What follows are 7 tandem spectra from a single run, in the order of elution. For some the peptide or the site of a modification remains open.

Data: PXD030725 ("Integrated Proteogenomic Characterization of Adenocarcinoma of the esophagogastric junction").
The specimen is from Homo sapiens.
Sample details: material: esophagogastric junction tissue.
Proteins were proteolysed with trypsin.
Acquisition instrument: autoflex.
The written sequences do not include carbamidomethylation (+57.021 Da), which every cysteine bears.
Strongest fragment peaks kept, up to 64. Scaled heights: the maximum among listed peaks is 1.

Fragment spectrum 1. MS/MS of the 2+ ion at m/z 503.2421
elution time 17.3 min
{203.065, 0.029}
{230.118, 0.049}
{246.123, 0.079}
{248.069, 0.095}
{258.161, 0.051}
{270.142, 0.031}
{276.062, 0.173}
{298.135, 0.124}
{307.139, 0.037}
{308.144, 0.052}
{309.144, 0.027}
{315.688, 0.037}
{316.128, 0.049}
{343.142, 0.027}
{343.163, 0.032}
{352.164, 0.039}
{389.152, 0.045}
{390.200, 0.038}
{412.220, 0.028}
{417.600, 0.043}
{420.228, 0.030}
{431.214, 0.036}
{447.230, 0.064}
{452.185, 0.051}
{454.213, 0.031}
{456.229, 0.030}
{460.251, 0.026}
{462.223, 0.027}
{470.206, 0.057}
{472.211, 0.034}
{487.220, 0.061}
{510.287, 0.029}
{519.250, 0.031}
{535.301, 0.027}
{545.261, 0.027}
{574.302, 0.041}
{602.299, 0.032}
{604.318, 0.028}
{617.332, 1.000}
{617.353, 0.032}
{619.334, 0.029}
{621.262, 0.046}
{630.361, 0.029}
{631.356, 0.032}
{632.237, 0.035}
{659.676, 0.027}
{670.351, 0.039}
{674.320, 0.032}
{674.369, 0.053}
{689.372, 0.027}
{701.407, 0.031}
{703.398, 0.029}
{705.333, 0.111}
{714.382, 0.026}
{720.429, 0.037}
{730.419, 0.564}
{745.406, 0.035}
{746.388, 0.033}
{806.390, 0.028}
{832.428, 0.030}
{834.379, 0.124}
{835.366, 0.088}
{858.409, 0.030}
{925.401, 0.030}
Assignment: no reliable match

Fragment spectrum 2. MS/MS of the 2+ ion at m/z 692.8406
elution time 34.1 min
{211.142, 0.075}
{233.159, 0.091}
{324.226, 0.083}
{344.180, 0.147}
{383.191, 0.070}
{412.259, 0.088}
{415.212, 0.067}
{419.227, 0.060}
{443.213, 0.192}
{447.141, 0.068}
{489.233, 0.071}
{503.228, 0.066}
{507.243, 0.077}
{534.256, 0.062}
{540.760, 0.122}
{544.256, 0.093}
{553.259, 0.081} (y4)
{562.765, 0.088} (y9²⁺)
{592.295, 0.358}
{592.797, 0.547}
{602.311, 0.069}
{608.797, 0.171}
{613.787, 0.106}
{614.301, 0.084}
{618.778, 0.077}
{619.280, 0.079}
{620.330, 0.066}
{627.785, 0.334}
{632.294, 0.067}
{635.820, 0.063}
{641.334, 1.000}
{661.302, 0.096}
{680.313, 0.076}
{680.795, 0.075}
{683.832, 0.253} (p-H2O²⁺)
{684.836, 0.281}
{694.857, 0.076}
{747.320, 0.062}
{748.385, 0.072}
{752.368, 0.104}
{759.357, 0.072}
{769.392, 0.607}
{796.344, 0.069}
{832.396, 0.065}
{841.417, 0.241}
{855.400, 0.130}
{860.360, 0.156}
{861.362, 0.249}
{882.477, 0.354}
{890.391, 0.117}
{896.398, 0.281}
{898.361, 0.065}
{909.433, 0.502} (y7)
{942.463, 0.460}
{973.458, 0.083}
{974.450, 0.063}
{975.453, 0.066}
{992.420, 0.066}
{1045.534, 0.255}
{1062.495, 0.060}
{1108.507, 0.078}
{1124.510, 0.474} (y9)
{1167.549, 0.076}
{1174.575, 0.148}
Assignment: FLSQDQINEYK
Assignment confidence: 40%

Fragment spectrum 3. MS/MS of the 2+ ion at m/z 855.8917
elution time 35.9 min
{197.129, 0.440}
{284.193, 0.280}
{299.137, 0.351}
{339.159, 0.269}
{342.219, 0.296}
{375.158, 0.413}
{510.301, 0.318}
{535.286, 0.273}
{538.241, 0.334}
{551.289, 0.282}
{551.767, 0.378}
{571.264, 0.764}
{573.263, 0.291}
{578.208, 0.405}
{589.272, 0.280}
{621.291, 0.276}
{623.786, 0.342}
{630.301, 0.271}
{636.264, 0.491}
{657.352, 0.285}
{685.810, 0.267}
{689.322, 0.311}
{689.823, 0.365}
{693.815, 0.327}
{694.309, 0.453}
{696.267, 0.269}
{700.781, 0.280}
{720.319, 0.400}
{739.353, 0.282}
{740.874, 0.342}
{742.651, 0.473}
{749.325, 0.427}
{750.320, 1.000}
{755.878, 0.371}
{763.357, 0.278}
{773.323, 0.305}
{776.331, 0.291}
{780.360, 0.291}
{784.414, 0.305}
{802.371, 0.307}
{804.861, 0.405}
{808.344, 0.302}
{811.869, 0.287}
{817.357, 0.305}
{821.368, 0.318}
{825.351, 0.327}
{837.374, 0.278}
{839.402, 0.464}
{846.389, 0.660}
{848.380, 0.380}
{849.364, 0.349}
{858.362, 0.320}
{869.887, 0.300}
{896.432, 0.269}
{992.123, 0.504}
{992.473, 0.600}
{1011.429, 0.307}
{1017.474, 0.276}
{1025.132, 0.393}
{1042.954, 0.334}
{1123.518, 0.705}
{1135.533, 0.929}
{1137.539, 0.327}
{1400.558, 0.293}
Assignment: no reliable match

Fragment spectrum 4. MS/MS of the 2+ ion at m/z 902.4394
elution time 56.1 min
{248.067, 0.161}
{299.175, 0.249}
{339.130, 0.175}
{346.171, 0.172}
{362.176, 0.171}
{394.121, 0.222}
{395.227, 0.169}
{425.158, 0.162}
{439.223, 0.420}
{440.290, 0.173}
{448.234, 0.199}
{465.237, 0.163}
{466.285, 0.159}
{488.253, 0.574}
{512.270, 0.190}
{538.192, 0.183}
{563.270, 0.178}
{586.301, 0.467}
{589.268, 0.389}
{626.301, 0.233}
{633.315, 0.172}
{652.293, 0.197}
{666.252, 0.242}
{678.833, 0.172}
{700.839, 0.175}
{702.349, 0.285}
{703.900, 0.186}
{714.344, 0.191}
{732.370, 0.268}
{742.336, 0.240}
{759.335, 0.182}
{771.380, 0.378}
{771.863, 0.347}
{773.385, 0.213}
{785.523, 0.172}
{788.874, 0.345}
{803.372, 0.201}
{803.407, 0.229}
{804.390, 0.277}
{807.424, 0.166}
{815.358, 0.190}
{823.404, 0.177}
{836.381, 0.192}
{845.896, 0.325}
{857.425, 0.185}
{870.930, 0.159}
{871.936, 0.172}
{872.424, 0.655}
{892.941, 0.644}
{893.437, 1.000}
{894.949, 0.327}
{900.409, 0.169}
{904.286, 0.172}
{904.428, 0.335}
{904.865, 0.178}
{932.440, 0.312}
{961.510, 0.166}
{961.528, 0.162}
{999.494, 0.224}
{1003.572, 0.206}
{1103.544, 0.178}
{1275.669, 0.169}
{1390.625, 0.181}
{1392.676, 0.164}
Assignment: unidentified

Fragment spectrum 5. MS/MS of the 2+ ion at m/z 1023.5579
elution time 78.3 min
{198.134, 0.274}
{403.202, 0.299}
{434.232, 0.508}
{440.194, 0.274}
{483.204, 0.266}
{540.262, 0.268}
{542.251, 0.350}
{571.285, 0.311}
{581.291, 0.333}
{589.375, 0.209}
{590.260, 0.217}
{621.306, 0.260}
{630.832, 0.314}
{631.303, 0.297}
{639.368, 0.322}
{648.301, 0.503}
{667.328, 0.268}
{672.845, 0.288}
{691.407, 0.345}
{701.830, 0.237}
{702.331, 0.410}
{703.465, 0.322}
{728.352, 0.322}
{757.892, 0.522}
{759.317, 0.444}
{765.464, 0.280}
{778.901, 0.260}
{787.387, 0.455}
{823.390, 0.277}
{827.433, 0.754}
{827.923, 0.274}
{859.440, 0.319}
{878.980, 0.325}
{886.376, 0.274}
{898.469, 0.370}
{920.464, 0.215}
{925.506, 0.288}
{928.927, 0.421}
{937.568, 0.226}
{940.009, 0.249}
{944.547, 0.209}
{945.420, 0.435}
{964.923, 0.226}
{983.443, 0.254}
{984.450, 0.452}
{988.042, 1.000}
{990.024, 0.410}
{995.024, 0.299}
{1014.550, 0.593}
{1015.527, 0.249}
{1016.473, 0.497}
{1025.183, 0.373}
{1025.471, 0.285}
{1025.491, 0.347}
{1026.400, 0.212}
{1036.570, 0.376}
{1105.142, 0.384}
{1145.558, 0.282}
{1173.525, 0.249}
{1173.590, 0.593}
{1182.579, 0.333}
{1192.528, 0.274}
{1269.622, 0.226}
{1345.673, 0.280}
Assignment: unknown

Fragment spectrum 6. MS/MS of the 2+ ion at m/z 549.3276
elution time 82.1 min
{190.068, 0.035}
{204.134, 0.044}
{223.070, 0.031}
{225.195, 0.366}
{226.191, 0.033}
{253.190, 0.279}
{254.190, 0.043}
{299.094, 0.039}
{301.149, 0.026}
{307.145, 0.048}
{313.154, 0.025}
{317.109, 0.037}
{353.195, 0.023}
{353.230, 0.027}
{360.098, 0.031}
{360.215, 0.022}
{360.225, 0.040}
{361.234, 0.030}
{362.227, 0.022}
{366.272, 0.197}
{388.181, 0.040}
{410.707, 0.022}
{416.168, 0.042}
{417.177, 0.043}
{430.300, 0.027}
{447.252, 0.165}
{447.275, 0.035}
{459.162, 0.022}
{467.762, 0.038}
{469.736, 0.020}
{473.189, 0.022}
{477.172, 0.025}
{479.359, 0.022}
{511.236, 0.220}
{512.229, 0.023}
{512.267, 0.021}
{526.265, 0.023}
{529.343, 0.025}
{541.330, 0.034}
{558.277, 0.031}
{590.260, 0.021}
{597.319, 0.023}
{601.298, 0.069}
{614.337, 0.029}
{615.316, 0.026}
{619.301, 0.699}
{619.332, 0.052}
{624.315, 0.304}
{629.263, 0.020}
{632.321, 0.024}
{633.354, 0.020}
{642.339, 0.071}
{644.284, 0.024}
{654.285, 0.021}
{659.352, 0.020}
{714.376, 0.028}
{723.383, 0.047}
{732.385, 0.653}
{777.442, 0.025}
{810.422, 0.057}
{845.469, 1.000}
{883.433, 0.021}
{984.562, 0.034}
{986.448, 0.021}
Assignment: not identified

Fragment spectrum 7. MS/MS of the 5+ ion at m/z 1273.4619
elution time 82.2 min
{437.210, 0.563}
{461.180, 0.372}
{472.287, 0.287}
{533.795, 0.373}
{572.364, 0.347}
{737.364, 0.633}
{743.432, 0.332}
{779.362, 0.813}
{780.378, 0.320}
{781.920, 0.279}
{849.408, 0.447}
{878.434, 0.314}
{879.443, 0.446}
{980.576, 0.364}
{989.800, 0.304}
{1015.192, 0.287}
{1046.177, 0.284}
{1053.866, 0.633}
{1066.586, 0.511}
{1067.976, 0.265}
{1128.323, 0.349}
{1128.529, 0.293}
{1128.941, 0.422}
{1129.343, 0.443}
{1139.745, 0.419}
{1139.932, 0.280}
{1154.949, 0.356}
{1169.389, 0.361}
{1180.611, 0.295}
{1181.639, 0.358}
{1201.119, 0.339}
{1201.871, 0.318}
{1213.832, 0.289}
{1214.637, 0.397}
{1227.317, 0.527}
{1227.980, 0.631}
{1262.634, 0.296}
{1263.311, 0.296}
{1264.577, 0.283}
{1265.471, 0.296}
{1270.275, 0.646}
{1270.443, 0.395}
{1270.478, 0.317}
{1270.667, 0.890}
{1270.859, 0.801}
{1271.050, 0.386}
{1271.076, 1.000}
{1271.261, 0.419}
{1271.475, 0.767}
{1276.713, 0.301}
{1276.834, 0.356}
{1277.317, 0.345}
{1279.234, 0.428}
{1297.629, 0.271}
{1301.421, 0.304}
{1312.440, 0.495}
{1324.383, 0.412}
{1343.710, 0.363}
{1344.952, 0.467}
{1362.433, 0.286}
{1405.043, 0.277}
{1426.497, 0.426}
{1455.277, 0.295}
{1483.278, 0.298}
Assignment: none found